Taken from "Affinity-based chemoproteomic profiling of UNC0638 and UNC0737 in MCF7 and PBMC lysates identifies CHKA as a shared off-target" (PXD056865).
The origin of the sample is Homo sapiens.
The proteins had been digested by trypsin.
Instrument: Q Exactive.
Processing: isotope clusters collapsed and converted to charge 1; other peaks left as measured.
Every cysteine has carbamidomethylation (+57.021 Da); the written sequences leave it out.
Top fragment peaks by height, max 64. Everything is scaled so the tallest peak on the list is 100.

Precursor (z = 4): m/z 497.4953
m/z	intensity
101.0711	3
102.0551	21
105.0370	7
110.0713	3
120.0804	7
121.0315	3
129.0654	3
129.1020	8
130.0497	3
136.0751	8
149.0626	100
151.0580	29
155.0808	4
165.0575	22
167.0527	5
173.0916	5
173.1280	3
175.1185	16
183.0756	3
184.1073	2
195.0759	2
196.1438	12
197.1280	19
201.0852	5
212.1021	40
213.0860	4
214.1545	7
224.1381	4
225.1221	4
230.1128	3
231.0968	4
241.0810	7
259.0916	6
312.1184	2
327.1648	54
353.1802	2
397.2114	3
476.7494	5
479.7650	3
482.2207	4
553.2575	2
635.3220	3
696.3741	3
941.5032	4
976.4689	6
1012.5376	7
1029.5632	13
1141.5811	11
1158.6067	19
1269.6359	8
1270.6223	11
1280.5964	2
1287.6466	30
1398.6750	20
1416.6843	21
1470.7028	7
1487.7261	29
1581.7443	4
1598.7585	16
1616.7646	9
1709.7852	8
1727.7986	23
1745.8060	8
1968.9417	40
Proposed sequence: QLEEAEEEAQRANASRR (prob. 99%)
PTMs: none; Molecular formula: C78H131N29O32; Monoisotopic mass: 1985.9515 Da; Precursor error: +0.3 ppm; Share of listed intensity explained: 41%; Protein: Myosin-9 (MYH9, P35579); Protein positions: 1878-1894; Species: Homo sapiens; Precursor neutral mass: 1985.952 Da; Order taken from the database: Q1-L2, Q10-R16
Assigned peaks:
101.0711  a1
102.0551  imm. E
175.1185  y1
214.1545  a2
224.1381  b2-H2O
225.1221  b2-NH3
353.1802  b3-H2O
479.7650  y8(2+)
482.2207  b4-H2O
553.2575  b5-H2O
635.3220  y11-H2O(2+)
941.5032  y8-NH3
1012.5376  y9-NH3
1029.5632  y9
1141.5811  y10-NH3
1158.6067  y10
1269.6359  y11-H2O
1270.6223  y11-NH3
1287.6466  y11
1398.6750  y12-H2O
1416.6843  y12
1470.7028  y13-NH3
1487.7261  y13
1598.7585  y14-H2O
1616.7646  y14
1727.7986  y15-H2O
1745.8060  y15